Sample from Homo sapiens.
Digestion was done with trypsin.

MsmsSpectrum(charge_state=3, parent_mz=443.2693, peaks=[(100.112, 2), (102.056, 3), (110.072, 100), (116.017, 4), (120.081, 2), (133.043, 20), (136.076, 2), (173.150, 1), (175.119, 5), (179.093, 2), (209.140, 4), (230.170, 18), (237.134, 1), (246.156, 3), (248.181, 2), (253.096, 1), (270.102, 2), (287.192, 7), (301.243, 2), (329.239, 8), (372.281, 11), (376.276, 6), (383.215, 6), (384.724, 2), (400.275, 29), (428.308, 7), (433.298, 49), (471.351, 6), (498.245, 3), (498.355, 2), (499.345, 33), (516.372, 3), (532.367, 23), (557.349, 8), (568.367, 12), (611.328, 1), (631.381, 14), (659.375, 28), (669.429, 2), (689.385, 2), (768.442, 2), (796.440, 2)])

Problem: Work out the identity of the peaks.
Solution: 110.072 -> imm H; 433.298 -> y2; 499.345 -> b3; 400.275 -> b2; 659.375 -> b4; 532.367 -> y3; 133.043 -> imm C(cam); 230.170 -> tag ion; 631.381 -> a4; 372.281 -> a2; 287.192 -> b1; 376.276 -> y1; 471.351 -> a3; 209.140 -> internal-HV-CO; 669.429 -> y4; 768.442 -> a5; 796.440 -> b5; 237.134 -> internal-HV

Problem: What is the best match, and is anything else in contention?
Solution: [TMT6plex]-GIVC[Carbamidomethyl]HVGK[TMT6plex] [confident]

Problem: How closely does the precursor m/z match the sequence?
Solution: m/z calculated: 443.2689. Resulting error: +1.0 ppm.